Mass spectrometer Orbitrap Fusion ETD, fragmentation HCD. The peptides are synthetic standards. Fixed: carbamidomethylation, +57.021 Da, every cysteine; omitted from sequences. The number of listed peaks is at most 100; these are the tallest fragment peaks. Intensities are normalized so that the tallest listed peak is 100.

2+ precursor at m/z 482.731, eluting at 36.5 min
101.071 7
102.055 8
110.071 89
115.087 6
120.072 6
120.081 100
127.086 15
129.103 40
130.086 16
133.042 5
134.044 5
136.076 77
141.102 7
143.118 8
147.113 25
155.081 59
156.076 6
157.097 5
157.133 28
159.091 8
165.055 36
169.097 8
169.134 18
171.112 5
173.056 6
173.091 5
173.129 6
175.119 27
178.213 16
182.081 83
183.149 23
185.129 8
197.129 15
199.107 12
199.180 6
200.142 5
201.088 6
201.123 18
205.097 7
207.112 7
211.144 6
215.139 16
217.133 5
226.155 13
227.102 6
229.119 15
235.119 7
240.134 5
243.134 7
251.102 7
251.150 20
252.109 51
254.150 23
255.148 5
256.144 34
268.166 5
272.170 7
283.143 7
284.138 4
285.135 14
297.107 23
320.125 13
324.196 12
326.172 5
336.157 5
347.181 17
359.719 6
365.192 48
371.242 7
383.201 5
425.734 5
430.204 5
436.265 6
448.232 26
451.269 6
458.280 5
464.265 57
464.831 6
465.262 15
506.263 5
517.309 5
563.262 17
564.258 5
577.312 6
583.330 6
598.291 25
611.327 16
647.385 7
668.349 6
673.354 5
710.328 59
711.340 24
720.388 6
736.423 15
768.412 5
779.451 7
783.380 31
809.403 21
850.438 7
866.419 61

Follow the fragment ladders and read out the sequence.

The neutral mass of the precursor (m/z 482.731, 2+) is 963.447 Da.

We read the b series from the N-terminus, starting from a proton (1.007):
b2 252.109: +251.102 = a gap consistent with H + N
b3 365.192: +113.083 = L/I
b4 464.265: +99.073 = V
b5 611.327: +147.062 = F
b6 668.349: +57.022 = G
b7 783.380: +115.031 = D
Remaining mass between the last b ion and MH+ - H2O: 163.06 = Y

So far the sequence reads <gap 251.102>LVFGDY, with masses in place of the unread parts. Mass does not tell L from I, so L stands for either.

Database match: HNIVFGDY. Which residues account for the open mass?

251.102 = HN (calculated 251.102)
Total: 963.445 Da calculated, 963.447 Da from the precursor.

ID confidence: 99%
Fragment assignments: {"110.07": "immonium H", "120.08": "immonium F", "136.08": "immonium Y", "182.08": "y1", "252.11": "b2", "297.11": "y2", "320.13": "FGD internal", "347.18": "b3-H2O", "365.19": "b3", "436.27": "a4", "464.27": "b4", "465.26": "b4 isotope", "583.33": "a5", "611.33": "b5", "668.35": "b6", "783.38": "b7"}